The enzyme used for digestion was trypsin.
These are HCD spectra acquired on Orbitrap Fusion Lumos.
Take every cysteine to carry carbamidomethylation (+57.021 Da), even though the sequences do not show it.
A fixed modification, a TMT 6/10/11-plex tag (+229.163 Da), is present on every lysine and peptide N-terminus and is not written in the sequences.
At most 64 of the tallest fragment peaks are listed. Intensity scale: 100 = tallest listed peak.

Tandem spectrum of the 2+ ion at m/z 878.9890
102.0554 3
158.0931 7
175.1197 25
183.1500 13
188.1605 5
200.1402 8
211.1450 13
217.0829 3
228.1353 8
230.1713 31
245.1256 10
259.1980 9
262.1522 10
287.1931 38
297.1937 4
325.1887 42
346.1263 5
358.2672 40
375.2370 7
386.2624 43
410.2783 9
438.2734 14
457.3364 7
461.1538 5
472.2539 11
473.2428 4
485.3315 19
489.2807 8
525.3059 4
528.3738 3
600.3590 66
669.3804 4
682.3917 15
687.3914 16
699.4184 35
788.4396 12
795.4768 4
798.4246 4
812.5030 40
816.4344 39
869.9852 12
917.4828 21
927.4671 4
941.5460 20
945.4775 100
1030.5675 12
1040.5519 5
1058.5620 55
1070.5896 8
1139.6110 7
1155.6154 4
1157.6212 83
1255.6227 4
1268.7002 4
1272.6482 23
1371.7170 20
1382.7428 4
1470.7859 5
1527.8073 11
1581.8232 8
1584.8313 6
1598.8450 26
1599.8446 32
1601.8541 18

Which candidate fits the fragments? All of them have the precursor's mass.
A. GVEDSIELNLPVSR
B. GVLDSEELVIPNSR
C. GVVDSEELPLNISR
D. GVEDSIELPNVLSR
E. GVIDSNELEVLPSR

(C)

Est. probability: 0.99
Fragment matches: {"175.1197": "y(1)", "262.1522": "y(2)", "375.2370": "y(3)", "489.2807": "y(4)", "699.4184": "y(6)", "812.5030": "y(7)", "941.5460": "y(8)", "1070.5896": "y(9)", "1157.6212": "y(10)", "1272.6482": "y(11)", "1371.7170": "y(12)", "1470.7859": "y(13)", "287.1931": "b(1)", "386.2624": "b(2)", "485.3315": "b(3)", "600.3590": "b(4)", "687.3914": "b(5)", "816.4344": "b(6)", "945.4775": "b(7)", "1058.5620": "b(8)", "1155.6154": "b(9)", "1268.7002": "b(10)", "1382.7428": "b(11)", "158.0931": "y(1)-NH3", "245.1256": "y(2)-NH3", "472.2539": "y(4)-NH3", "682.3917": "y(6)-NH3", "795.4768": "y(7)-NH3", "1139.6110": "y(10)-H2O", "1255.6227": "y(11)-NH3", "669.3804": "b(5)-H2O", "798.4246": "b(6)-H2O", "927.4671": "b(7)-H2O", "1040.5519": "b(8)-H2O", "259.1980": "a(1)", "358.2672": "a(2)", "457.3364": "a(3)", "788.4396": "a(6)", "917.4828": "a(7)", "1030.5675": "a(8)", "869.9852": "precursor-H2O++", "183.1500": "int. LP-CO", "200.1402": "int. LN-CO", "211.1450": "int. LP", "217.0829": "int. SE", "228.1353": "int. LN", "325.1887": "int. PLN", "346.1263": "int. SEE", "438.2734": "int. LPLN", "461.1538": "int. DSEE", "525.3059": "int. PLNIS", "102.0554": "E immonium", "230.1713": "tag ion"}